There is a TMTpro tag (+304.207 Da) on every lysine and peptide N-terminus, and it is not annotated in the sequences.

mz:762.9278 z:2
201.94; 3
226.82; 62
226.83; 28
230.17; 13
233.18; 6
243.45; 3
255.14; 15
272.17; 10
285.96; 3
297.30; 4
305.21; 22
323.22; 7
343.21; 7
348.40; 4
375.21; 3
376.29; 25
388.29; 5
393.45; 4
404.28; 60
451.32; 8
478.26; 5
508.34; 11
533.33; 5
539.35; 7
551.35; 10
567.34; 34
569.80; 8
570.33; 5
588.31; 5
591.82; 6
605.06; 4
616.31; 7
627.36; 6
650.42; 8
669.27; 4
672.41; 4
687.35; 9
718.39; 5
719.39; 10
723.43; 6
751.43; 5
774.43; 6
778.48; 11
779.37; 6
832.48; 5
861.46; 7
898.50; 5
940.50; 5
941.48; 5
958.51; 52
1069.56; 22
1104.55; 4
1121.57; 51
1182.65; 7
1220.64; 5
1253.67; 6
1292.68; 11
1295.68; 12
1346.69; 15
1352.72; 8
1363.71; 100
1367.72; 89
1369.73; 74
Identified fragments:
m/z 272.17: y2+ +PR
m/z 343.21: y3+ +A
m/z 570.33: y5+ +NL
m/z 627.36: y6+ +G
m/z 774.43: y7+ +F
m/z 861.46: y8+ +S
m/z 958.51: y9+ +P
m/z 1121.57: y10+ +Y
m/z 404.28: b1+ +V
m/z 567.34: b2+ +Y
m/z 751.43: b4+ +PS
m/z 898.50: b5+ +F
m/z 1069.56: b7+ +GN
m/z 1182.65: b8+ +L
m/z 1253.67: b9+ +A
m/z 255.14: y2-NH3+
m/z 940.50: y9-H2O+
m/z 941.48: y9-NH3+
m/z 1104.55: y10-NH3+
m/z 376.29: a1+
m/z 539.35: a2+
m/z 723.43: a4+
m/z 616.31: int PSFGNL
m/z 305.21: intact tag
Assignment: VYPSFGNLAPR
How sure: 0.99
Modifications: only the fixed ones | Molecular formula: C65[13C]7H110N16[15N]2O18 | Intensity explained: 39% | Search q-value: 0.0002 | Source protein: succinate dehydrogenase (sdhA, Q6MRQ0) | Residues: 322-332 | Organism: Bdellovibrio bacteriovorus | Order not shown by the fragments: P10-R11

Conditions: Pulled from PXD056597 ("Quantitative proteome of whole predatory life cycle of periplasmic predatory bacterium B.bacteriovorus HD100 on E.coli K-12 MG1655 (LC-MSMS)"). The sample was sourced from Bdellovibrio bacteriovorus HD100. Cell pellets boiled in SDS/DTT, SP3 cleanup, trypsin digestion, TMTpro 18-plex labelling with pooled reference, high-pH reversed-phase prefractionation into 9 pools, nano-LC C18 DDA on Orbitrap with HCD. Sample details: strain: HD100 and K-12 MG1655; material: cell pellet; genotype: wild type; medium: Ca/HEPES buffer. The digestion used trypsin. Data were collected on Orbitrap Fusion Lumos.